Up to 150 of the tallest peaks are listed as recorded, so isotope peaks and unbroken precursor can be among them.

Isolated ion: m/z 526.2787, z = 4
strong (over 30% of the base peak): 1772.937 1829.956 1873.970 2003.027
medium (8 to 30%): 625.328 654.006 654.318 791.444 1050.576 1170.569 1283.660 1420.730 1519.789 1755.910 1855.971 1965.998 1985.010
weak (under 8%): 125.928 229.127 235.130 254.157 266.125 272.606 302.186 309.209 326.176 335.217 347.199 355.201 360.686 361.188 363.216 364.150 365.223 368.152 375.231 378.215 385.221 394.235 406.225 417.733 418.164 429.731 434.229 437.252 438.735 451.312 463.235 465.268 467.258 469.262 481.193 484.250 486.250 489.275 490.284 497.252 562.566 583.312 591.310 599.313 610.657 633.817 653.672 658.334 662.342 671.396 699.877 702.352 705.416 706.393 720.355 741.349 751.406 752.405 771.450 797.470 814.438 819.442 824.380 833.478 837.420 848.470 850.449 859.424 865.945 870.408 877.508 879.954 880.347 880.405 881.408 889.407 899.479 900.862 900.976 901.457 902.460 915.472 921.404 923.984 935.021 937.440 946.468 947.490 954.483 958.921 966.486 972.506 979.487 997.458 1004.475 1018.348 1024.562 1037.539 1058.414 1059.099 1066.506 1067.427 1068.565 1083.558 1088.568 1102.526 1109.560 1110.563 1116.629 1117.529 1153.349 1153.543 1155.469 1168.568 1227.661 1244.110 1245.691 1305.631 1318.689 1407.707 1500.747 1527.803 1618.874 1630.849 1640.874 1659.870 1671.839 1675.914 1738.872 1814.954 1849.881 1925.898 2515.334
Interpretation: VETPRVHISSVRSGYSTAR
Estimated confidence: secure
Chemical formula: C89H148N30O29
Bonds covered: 13 of 18
Order taken from the database: S10-R12, G14-Y15, T17-R19
Annotation: 229.13 b2; 254.16 int(PR); 347.20 y3; 355.20 int(TPR); 434.23 y4; 437.25 int(VHIS); 484.25 int(ETPR); 490.28 int(PRVH); 583.31 b5; 625.33 y17^3; 633.82 y12-17^2; 654.32 y6; 702.35 y13-17^2; 741.35 y7; 751.41 y14-18^2; 791.44 a7; 819.44 b7; 880.41 y8-17; 881.41 y8-17 isotope; 915.47 b8-17; 979.49 y9-17; 1066.51 y10-17; 1083.56 y10; 1088.57 b10-18; 1153.54 y11-17; 1170.57 y11; 1283.66 y12; 1420.73 y13; 1519.79 y14; 1675.91 y15; 1738.87 b16-17; 1755.91 b16; 1772.94 y16; 1855.97 y17-18; 1873.97 y17; 1985.01 y18-18; 2003.03 y18

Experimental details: Species of origin: Rattus norvegicus. No protease was added before measurement. Acquisition was done on timsTOF Pro 2.